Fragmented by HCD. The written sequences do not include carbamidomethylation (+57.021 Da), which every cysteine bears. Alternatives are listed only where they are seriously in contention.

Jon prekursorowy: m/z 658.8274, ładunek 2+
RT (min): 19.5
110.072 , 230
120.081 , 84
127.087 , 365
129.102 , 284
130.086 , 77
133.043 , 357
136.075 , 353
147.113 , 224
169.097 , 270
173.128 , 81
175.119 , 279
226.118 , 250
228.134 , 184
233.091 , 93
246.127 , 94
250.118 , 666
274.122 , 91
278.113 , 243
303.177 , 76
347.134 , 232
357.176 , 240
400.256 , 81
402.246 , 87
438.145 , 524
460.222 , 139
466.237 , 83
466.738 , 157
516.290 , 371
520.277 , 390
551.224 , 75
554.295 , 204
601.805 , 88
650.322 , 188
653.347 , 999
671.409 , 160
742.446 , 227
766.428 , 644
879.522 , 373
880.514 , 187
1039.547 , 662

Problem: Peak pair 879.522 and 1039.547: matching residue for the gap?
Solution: The spacing comes out at 160.025. That corresponds to cysteine (C) with carbamidomethylation, residue mass 160.031.

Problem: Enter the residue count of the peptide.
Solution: 10 residues long.

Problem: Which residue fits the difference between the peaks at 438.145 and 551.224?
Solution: The interval measures 113.079 and matches leucine or isoleucine (L/I), residue mass 113.084.

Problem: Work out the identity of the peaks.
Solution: 110.072 H immonium; 133.043 C(cam) immonium; 136.075 Y immonium; 175.119 y1; 228.134 int. VQ; 246.127 int. CL-CO; 250.118 a2; 274.122 int. CL; 278.113 b2; 303.177 y2; 402.246 y3; 438.145 b3; 516.290 y4; 520.277 y8²⁺; 551.224 b4; 601.805 y9²⁺; 650.322 precursor-NH3²⁺; 653.347 y5; 766.428 y6; 879.522 y7; 1039.547 y8

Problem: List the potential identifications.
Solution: NYCLIHNVQR
Confidence: 0.99

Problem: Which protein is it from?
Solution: Peptidyl-prolyl cis-trans isomerase-like 4 (PPIL4, Q8WUA2), residues 38 to 47.

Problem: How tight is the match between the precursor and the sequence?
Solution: theoretical_mz=658.8300; error=-4.0 ppm.